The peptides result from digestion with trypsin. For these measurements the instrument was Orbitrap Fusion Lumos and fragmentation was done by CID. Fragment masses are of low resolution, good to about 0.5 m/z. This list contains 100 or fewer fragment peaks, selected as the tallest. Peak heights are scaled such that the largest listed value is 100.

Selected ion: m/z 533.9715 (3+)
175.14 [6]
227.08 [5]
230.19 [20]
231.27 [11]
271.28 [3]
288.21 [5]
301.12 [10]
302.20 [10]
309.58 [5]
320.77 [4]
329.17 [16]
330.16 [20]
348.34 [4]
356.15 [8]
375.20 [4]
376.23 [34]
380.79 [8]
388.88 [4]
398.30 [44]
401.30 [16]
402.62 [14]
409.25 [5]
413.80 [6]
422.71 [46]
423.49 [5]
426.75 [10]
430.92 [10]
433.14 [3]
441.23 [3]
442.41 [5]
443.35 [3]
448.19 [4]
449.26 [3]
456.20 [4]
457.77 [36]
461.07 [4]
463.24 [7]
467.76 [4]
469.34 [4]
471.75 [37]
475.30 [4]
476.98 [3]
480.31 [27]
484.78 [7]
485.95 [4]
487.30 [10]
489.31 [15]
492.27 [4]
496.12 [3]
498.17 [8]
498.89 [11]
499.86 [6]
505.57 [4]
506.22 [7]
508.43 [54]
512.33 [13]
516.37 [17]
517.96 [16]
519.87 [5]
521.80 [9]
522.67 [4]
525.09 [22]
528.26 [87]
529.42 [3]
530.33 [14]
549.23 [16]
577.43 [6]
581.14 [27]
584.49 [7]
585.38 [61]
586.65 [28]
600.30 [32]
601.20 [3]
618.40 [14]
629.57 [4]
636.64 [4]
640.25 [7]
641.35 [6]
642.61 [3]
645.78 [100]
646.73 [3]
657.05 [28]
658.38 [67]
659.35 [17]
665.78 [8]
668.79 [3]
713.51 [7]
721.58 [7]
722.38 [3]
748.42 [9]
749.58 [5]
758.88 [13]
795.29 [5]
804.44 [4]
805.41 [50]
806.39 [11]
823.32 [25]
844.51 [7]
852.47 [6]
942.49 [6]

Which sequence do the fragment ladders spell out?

With m/z 533.9715 and charge 3+, the precursor has a neutral mass of 1598.893 Da.

From the C-terminus, the y series, with water plus one proton (19.018) as its origin:
y1 175.14: +156.12 = R
y2 288.21: +113.07 = L/I
y3 401.30: +113.09 = L/I
y4 530.33: +129.03 = E
y5 658.38: +128.05 = Q
y6 795.29: +136.91 = H
y7 852.47: +57.18 = G
Gap from the last y ion to MH+: 747.43 = an unassigned stretch

For the b series, read from the N-terminus and start from a proton (1.007):
b2 456.20: +455.19 = possibly E + P, or L/I + L/I, after taking off the terminal +229.16
b3 585.38: +129.18 = E
b4 748.42: +163.04 = Y
b5 805.41: +56.99 = G
b6 942.49: +137.08 = H

That gives [455.19 Da]EYGHQELLR; these steps do not settle the rest. I and L are not distinguished.

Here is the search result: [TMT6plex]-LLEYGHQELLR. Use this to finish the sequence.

- [TMT6plex]-LL: calculated 455.331, observed 455.19
The peptide's calculated mass is 1598.898 Da.

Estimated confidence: 99%
Assignments: 175.14 is y1; 288.21 is y2; 401.30 is y3; 530.33 is y4; 658.38 is y5; 330.16 is y5++; 795.29 is y6; 398.30 is y6++; 852.47 is y7; 426.75 is y7++; 508.43 is y8++; 456.20 is b2; 585.38 is b3; 748.42 is b4; 805.41 is b5; 942.49 is b6; 471.75 is b6++; 600.30 is b8++; 657.05 is b9++; 512.33 is y4-H2O; 528.26 is precursor-H2O+++; 659.35 is y5 isotope; 749.58 is b4 isotope; 806.39 is b5 isotope